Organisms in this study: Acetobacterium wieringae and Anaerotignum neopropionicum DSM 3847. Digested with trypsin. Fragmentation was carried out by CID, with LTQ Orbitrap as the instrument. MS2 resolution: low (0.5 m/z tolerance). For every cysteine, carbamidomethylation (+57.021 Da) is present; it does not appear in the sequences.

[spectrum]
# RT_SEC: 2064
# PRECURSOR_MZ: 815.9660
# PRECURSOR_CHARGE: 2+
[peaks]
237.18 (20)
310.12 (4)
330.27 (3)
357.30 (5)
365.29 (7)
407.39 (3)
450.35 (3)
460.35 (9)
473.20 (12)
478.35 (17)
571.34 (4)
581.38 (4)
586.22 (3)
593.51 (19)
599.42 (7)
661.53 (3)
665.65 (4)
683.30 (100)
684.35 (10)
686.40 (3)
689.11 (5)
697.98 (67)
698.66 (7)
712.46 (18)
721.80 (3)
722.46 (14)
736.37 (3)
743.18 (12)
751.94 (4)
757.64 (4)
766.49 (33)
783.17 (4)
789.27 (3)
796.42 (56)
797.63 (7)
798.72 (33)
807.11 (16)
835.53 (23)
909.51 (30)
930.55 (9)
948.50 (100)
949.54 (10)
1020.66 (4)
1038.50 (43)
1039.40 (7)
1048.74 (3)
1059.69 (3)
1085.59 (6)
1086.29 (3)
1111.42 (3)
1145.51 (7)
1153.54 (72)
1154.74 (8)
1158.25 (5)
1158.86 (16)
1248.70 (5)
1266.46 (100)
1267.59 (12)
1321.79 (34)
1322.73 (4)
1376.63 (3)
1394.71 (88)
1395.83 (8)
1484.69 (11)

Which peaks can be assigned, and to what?
| m/z | ion |
|---|---|
| 310.12 | y2 +YK |
| 473.20 | y3 +Y |
| 586.22 | y4 +L |
| 683.30 | y5 +P |
| 796.42 | y6 +L |
| 909.51 | y7 +L |
| 1038.50 | y8 +E |
| 1153.54 | y9 +D |
| 1266.46 | y10 +L |
| 1394.71 | y11 +K |
| 697.98 | y11 2+ |
| 766.49 | y12 2+ +H |
| 237.18 | b2 +VH |
| 365.29 | b3 +K |
| 478.35 | b4 +L |
| 593.51 | b5 +D |
| 722.46 | b6 +E |
| 835.53 | b7 +L |
| 948.50 | b8 +L |
| 1158.86 | b10 +PL |
| 1321.79 | b11 +Y |
| 1484.69 | b12 +Y |
| 743.18 | b12 2+ |
| 1020.66 | y8-H2O |
| 1248.70 | y10-H2O |
| 1376.63 | y11-H2O |
| 460.35 | b4-H2O |
| 930.55 | b8-H2O |
| 450.35 | a4 |
| 807.11 | precursor-H2O 2+ |
| 684.35 | y5 13C |
| 949.54 | b8 13C |
| 1039.40 | y8 13C |
| 1154.74 | y9 13C |
| 1267.59 | y10 13C |
| 1322.73 | b11 13C |
| 1395.83 | y11 13C |

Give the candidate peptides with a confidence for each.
{"VHKLDELLPLYYK": 0.99}

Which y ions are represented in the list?
y2, y3, y4, y5, y6, y7, y8, y9, y10, y11 and y12.

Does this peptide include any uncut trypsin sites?
The chain stayed uncut after K3, which makes 1.

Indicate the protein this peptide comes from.
Aldehyde ferredoxin oxidoreductase family protein (ydhV_3, A0A1F2PH26, Acetobacterium wieringae), residues 566 to 578; it is shared, with other genes numbering 1.

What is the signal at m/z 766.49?
The peak at m/z 766.49 is y12 2+: the last 12 residues (HKLDELLPLYYK), charge 2+.